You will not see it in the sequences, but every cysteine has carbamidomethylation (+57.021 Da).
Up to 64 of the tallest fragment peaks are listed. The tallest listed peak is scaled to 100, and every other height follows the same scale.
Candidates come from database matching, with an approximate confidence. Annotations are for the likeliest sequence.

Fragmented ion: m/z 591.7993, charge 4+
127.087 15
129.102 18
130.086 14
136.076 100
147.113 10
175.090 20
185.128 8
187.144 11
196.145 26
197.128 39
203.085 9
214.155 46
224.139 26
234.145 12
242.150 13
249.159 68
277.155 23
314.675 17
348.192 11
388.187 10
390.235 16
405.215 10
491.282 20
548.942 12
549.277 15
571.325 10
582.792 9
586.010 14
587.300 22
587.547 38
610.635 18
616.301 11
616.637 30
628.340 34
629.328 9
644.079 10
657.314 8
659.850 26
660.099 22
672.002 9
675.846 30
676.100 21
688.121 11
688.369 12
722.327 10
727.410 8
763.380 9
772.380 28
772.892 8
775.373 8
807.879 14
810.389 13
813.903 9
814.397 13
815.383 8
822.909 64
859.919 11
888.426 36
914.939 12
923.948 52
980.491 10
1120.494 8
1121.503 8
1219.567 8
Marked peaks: {"y1": 147.113, "y2": 234.145, "y4": 390.235, "y5": 491.282, "y6": 628.340, "y6 2+": 314.675, "y7": 727.410, "y15 2+": 772.380, "y16 2+": 822.909, "y16 3+": 548.942, "y17 2+": 888.426, "y18 2+": 923.948, "y18 3+": 616.301, "y19 2+": 980.491, "b2": 242.150, "b3": 405.215, "y1-H2O": 129.102, "y1-NH3": 130.086, "y15-H2O 2+": 763.380, "y16-H2O 2+": 813.903, "y16-NH3 2+": 814.397, "y18-H2O 2+": 914.939, "b2-H2O": 224.139, "b3-NH3": 388.187, "b5-H2O": 571.325, "b11-NH3": 1219.567, "b15-H2O 2+": 810.389, "b16-H2O 2+": 859.919, "a2": 214.155, "precursor-H2O 4+": 587.300, "precursor-NH3 4+": 587.547, "internal AM-CO": 175.090, "internal IA": 185.128, "internal AM": 203.085, "internal LY-CO": 249.159, "internal LY": 277.155, "internal YIA": 348.192, "imm(Y)": 136.076, "y16 3+ iso1": 549.277}
Best hit: QLYIAMTSDRGLCGAVHTGVSK
Probability correct: 0.99
Monoisotopic mass: 2363.1726 Da
Mass error: -1.9 ppm
Bond coverage: 12 of 21
Protein match: ATP synthase subunit gamma (LOC113503155, A0A7E5WKB5)
Location: 90-111
Taxon: Trichoplusia ni
Observed mass: 2363.168 Da
Stretches of unproven order: Q1-L2, S8-A15, G19-V20

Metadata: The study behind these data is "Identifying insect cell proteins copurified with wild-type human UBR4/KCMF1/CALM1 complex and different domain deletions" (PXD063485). Taxon: Trichoplusia ni. Experimental condition: strain: High Five cells; material: purified recombinant human UBR4/KCMF1/CALM1 complex with copurified insect proteins; extract: HisTrap affinity and size-exclusion purification. Cleaved with trypsin. The measurements used Orbitrap Exploris 480 as the mass spectrometer and HCD for fragmentation.